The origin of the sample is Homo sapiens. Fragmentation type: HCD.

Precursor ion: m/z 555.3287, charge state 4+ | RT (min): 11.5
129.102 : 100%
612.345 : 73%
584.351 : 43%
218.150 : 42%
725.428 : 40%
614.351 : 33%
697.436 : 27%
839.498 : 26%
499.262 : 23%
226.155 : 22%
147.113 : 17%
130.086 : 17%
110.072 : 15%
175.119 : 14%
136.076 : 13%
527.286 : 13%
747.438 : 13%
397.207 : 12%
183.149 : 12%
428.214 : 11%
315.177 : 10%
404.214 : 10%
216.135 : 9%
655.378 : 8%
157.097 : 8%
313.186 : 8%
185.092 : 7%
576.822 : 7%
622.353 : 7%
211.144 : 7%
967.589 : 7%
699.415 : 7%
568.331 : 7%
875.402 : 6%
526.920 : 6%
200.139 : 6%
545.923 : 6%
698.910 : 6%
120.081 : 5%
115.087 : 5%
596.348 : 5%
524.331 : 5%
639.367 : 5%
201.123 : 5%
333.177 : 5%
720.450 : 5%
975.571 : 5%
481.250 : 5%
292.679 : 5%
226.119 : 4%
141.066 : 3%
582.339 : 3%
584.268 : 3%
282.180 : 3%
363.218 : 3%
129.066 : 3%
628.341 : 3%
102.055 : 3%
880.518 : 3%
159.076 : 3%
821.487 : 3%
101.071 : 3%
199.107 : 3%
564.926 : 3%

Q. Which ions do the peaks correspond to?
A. 147.11 = y1 +K, 218.15 = y2 +A, 333.18 = y3 +D, 404.21 = y4 +A, 614.35 = y6 +PI, 839.50 = y8 +PK, 967.59 = y9 +K, 698.91 = y13++, 747.44 = y14++ +P, 159.08 = b2 +SA, 315.18 = b3 +R, 499.26 = b5 +PS, 612.35 = b6 +I, 725.43 = b7 +L, 363.22 = b7++, 576.82 = b11++, 129.10 = y1-H2O, 130.09 = y1-NH3, 200.14 = y2-H2O, 201.12 = y2-NH3, 821.49 = y8-H2O, 582.34 = y11-H2O++, 141.07 = b2-H2O, 481.25 = b5-H2O, 584.35 = a6, 697.44 = a7, 157.10 = int PS-CO, 183.15 = int LP-CO, 185.09 = int PS, 211.14 = int LP, 216.14 = int SK, 226.16 = int KP, 282.18 = int PIA, 313.19 = int PSK, 397.21 = int PIAD, 428.21 = int PSKD, 622.35 = int PKPIAD, 655.38 = int PSKDVK, 699.42 = y13++ M+1

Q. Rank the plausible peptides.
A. SARPSILPSKDVKPKPIADAK [0.99]

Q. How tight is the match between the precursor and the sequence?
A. We calculate m/z 555.3284, so the error is +0.5 ppm.

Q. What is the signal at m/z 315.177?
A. You are looking at b3 at m/z 315.177, which corresponds to the first 3 residues (SAR), charge 1+.

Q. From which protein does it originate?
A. Microtubule-associated protein 4 (MAP4, P27816), residues 760 to 780.